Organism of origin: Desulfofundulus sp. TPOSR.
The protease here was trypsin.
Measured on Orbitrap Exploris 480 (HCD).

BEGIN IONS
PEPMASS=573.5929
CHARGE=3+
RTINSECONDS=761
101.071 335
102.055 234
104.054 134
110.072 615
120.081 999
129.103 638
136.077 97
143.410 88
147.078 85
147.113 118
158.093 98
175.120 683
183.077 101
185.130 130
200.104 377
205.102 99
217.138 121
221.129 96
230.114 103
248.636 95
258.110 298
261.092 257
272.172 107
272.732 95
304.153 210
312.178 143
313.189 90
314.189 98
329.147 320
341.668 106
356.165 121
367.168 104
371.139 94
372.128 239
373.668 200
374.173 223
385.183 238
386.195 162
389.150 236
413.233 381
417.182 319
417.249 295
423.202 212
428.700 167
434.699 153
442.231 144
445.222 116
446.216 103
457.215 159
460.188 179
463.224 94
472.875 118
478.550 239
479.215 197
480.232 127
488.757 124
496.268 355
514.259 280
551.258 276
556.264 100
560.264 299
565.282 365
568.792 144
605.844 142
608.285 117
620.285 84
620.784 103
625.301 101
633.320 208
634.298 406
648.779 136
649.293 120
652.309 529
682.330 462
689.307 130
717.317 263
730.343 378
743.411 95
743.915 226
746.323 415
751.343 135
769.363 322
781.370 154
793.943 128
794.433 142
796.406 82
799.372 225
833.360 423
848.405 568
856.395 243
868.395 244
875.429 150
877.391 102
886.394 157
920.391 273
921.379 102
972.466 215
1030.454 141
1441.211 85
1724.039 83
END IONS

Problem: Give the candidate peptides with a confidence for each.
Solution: DGIHGATFSSGEM(+15.99)THR
Posterior probability: 99%
Lower-ranked matches: -

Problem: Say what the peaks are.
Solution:
102.055,imm(E)
104.054,imm(M)
110.072,imm(H)
120.081,imm(F)
158.093,y1-NH3
175.120,y1
230.114,GAT internal
312.178,y2
341.668,y6-CH4SO²⁺
373.668,y6²⁺
385.183,y7-CH4SO²⁺
413.233,y3
417.182,y7²⁺
423.202,b4
434.699,b9-H2O²⁺
478.550,y13³⁺
496.268,y4-CH4SO
551.258,b6
560.264,y4
620.285,y11²⁺
620.784,y11²⁺ iso1
634.298,b7-H2O
648.779,y12²⁺
652.309,b7
682.330,y6-CH4SO
689.307,y5
717.317,y13²⁺
746.323,y6
769.363,y7-CH4SO
781.370,b8-H2O
799.372,b8
833.360,y7
856.395,y8-CH4SO
868.395,b9-H2O
886.394,b9
920.391,y8
1030.454,b11